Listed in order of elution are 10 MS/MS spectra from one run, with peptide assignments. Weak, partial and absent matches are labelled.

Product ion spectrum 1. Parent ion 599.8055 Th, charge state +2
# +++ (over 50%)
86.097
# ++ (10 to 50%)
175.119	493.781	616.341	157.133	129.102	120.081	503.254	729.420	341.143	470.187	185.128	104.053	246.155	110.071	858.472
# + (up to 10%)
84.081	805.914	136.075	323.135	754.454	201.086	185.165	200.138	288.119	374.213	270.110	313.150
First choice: Q(-nh3)ASAELLEQAR - 0.70; alternatively something unlisted - 0.30
Peak assignments: 86.097: imm(L/I), 175.119: y1, 201.086: internal AE, 246.155: y2, 270.110: b3, 288.119: internal SAE, 313.150: a4, 323.135: b4-H2O, 341.143: b4, 374.213: y3, 470.187: b5, 503.254: y4, 616.341: y5, 729.420: y6, 858.472: y7

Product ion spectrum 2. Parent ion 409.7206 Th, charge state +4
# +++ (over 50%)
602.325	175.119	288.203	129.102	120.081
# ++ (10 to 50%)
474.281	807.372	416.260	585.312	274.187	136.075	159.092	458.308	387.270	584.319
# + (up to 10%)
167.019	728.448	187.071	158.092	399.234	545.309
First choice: NNAAHGIEIIGEQLR at M+1 - 0.90
PTMs: none
Calculated monoisotopic mass: 1633.8536 Da
Bonds covered: 6 of 14
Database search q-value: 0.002
Taxon: Pseudomonas putida
Peak assignments: 158.092: y1-NH3, 175.119: y1, 187.071: internal GE, 288.203: y2, 399.234: y3-NH3, 416.260: y3, 545.309: y4, 584.319: y5-H2O, 602.325: y5, 807.372: b8

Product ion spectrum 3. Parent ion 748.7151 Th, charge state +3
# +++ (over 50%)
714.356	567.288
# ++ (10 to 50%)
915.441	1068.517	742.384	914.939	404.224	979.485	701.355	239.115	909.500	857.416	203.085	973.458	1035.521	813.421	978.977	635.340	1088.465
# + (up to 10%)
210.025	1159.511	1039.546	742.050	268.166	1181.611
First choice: ATLKDGRELVADC(cam)VFYATGR at M+2 - 0.98
PTMs: carbamidomethylation on C13
Calculated monoisotopic mass: 2241.1212 Da
Bonds covered: 11 of 19
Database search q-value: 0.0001
Taxon: Pseudomonas putida
Peak assignments: 268.166: b3-H2O, 404.224: y4, 567.288: y5, 635.340: b12++, 714.356: y6, 742.050: prec-H2O+++, 742.384: prec-H2O+++ iso1, 813.421: y7, 857.416: y15++, 914.939: y16++, 915.441: y16++ iso1, 973.458: y8, 978.977: y17++, 979.485: y17++ iso1, 1035.521: y18++, 1088.465: y9, 1159.511: y10

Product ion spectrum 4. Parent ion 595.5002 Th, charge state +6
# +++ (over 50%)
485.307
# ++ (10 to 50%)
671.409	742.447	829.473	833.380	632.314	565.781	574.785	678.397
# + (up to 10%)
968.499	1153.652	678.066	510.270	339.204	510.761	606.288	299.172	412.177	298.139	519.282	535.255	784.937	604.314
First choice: QVGDHLAELGQLATTPEANIIKLPNISASVPQLK at M+2 - 0.55; alternatively something unlisted - 0.45
Peak assignments: 298.139: internal PEA, 299.172: internal LGQ, 339.204: internal PQL, 485.307: y4, 510.761: b10++, 565.781: b11-H2O++, 574.785: b11++, 632.314: b6-H2O, 671.409: y6, 678.066: y19+++, 678.397: y19+++ iso1, 742.447: y7, 829.473: y8, 833.380: b8-NH3, 1153.652: y11

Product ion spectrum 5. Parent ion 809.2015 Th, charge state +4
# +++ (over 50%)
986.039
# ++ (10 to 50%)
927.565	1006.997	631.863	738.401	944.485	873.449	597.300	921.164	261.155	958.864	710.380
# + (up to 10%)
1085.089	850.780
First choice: RYFRDEIAPIITPIGLDPTHPFPLLVNK at M+1 - 0.60; alternatively something unlisted - 0.40
Peak assignments: 261.155: y2, 631.863: y11++, 738.401: b12++, 850.780: b22+++, 927.565: y8, 986.039: b17++, 1085.089: b19++

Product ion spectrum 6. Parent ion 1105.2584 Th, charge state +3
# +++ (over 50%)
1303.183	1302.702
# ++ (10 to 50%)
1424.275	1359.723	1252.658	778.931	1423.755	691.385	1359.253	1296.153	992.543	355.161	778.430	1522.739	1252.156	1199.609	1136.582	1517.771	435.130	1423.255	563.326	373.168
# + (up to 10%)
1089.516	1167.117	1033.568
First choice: GPEALQITGLATLQEAGPTQLSFLANPQYRK at M+1 - 0.45; alternatively GPEALQITGLATLQEAGPTQLSFLAN(deam)PQYRK - 0.10; alternatively something unlisted - 0.45
The extra dalton could be deamidation or an isotope peak.
Peak assignments (best match): 355.161: b4, 691.385: y5, 1033.568: b11-H2O, 1167.117: y21++, 1252.156: y23++, 1252.658: y23++ iso1, 1302.702: y24++, 1359.253: y25++, 1423.255: y26++, 1423.755: y26++ iso1

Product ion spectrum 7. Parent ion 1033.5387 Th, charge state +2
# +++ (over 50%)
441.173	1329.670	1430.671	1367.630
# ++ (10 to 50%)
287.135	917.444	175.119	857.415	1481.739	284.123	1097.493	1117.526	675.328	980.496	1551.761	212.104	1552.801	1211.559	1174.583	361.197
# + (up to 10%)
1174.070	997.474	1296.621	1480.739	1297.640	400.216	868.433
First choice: SQALLALADAIEAHGDELAR at M+2 - 0.90
PTMs: none
Calculated monoisotopic mass: 2063.0647 Da
Bonds covered: 9 of 19
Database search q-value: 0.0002
Taxon: Pseudomonas putida
Peak assignments: 175.119: y1, 287.135: b3, 400.216: b4, 675.328: y13-H2O++, 868.433: y8, 980.496: y19-NH3++, 997.474: y9, 1296.621: y12, 1367.630: y13, 1480.739: y14, 1481.739: y14 iso1, 1551.761: y15

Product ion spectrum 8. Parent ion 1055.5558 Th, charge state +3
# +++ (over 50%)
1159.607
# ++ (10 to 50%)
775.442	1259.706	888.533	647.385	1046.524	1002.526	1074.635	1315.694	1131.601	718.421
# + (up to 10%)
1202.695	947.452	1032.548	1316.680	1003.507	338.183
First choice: LAQRYDAEVIPGVC(cam)SMLGGASVLGAPLVYR at M+2 - 0.75; alternatively LAERYDAQVIPGVC(cam)SMLGGASVLGAPLVYR at M+2 - 0.10
The evidence is split between these peptides.
Peak assignments (best match): 338.183: y2, 647.385: y5, 718.421: y6, 775.442: y7, 888.533: y8, 947.452: b8, 1002.526: y20++, 1046.524: b9, 1074.635: y10, 1159.607: b10, 1202.695: y12, 1259.706: y13

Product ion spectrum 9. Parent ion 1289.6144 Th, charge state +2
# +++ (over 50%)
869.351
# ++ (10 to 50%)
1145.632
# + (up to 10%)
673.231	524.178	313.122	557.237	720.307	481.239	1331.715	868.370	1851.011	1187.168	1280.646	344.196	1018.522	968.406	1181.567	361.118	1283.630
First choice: VVSFLASDGAAYVTGATVPVN(deam)GGMYM - 0.85; alternatively something unlisted - 0.15
PTMs: deamidation on N21
Calculated monoisotopic mass: 2577.2131 Da
Precursor mass error: +0.4 ppm
Bonds covered: 7 of 25
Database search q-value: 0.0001
Taxon: Pseudomonas putida
Peak assignments: 313.122: y2, 361.118: internal N(deam)GGM, 557.237: internal PVN(deam)GGM, 673.231: y6, 869.351: y8, 968.406: y9, 1018.522: b11, 1181.567: b12, 1280.646: b13

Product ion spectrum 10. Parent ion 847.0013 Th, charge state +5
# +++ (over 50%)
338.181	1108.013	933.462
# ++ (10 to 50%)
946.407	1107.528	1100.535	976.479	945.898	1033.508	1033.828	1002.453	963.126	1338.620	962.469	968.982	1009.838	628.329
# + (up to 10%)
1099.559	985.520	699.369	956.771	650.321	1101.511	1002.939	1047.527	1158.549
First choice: ADGSLALASTIGAGC(cam)PLTSGDTPLLTC(cam)DVWEHAYYIDYR at M+1 - 0.60; alternatively something unlisted - 0.40
Peak assignments: 338.181: y2, 628.329: b7, 699.369: b8, 945.898: y14++, 946.407: y14++ iso1, 962.469: y24+++, 1002.453: y15++, 1100.535: y8, 1107.528: y17++

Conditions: Sample source (organism): Pseudomonas putida KT2440. Experimental condition: strain: PaW85 (KT2440 isogenic); material: whole cells; genotype: wild type; medium: M9 glucose + casamino acids; time: mid-log phase. The proteins underwent trypsin digestion. The mass spectrometer was LTQ Orbitrap XL.